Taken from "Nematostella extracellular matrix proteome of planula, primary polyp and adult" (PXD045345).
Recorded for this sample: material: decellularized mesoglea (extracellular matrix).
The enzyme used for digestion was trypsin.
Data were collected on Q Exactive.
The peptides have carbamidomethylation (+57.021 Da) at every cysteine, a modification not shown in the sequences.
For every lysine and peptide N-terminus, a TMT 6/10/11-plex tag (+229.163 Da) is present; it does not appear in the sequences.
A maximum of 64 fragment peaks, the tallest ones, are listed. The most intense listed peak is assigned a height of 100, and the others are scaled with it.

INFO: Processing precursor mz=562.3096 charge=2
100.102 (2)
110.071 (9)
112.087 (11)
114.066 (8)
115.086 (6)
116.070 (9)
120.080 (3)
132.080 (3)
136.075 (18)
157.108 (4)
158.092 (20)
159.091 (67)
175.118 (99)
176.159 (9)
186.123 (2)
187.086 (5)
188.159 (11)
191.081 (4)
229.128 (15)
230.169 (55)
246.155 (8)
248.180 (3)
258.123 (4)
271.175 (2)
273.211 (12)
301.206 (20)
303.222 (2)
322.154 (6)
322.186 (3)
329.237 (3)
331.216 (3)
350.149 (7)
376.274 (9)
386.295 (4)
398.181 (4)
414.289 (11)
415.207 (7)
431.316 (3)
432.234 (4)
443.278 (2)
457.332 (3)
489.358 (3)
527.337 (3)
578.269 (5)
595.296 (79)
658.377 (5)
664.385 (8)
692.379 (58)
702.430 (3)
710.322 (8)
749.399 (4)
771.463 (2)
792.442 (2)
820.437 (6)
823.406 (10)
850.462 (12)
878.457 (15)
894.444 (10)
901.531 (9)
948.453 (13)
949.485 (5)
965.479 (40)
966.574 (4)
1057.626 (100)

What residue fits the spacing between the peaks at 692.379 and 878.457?
With a residue mass of 186.079, tryptophan (W) matches the gap of 186.078.

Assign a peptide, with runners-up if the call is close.
ALDYWAR
Assignment confidence: 99%

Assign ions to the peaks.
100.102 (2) ?
110.071 (9) ?
112.087 (11) R-NH3 immonium
114.066 (8) ?
115.086 (6) ?
116.070 (9) ?
120.080 (3) ?
132.080 (3) ?
136.075 (18) Y immonium
157.108 (4) y1-H2O
158.092 (20) y1-NH3
159.091 (67) W immonium
175.118 (99) y1
176.159 (9) ?
186.123 (2) ?
187.086 (5) ?
188.159 (11) ?
191.081 (4) ?
229.128 (15) y2-NH3
230.169 (55) cleaved tag
246.155 (8) y2
248.180 (3) ?
258.123 (4) internal-WA
271.175 (2) ?
273.211 (12) a1
301.206 (20) b1
303.222 (2) ?
322.154 (6) internal-YW-CO
322.186 (3) ?
329.237 (3) ?
331.216 (3) ?
350.149 (7) internal-YW
376.274 (9) ?
386.295 (4) a2
398.181 (4) ?
414.289 (11) b2
415.207 (7) y3-NH3
431.316 (3) ?
432.234 (4) y3
443.278 (2) ?
457.332 (3) ?
489.358 (3) ?
527.337 (3) ?
578.269 (5) y4-NH3
595.296 (79) y4
658.377 (5) ?
664.385 (8) a4
692.379 (58) b4
702.430 (3) ?
710.322 (8) y5
749.399 (4) ?
771.463 (2) ?
792.442 (2) ?
820.437 (6) ?
823.406 (10) y6
850.462 (12) a5
878.457 (15) b5
894.444 (10) ?
901.531 (9) ?
948.453 (13) ?
949.485 (5) b6
965.479 (40) ?
966.574 (4) ?
1057.626 (100) ?

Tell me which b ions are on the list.
b1, b2, b4, b5 and b6.